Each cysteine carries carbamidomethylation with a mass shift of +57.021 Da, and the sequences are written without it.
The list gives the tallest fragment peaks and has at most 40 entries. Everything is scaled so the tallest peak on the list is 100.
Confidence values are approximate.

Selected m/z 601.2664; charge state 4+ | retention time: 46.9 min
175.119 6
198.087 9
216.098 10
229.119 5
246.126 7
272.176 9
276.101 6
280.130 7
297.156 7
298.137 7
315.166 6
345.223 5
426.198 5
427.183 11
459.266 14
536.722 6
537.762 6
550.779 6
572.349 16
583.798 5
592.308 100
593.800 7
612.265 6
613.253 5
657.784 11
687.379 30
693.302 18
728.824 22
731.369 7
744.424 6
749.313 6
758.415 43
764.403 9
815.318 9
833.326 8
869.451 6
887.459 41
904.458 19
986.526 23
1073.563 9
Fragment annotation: 175.119 [y1], 749.313 [y5], 536.722 [y8 2+], 657.784 [y10 2+], 693.302 [y11 2+], 728.824 [y12 2+], 833.326 [b8], 815.318 [b8-H2O]
Possible peptides:
1. CPLGCGSTLAALEGEHHNCYR (90%)
Modifications: only the fixed ones | Elemental formula: C98H152N32O33S3 | Monoisotopic mass: 2401.0362 Da | Bonds covered: 7 of 20 | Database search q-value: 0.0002 | Source protein: RING finger protein 151 (Rnf151, Q9CQ29) | Residues: 142-162 | Taxon: Mus musculus | Residues the ladder does not order: C1-T8, L12-E13, G14-H16, H17-Y20

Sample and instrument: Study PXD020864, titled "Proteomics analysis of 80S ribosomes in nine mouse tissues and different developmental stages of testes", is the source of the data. Sample origin: Mus musculus. Sample details: material: testis; time: adult; extract: 80S ribosome (monosome) proteins. The digestion used trypsin. Instrument: Orbitrap Fusion Lumos, HCD.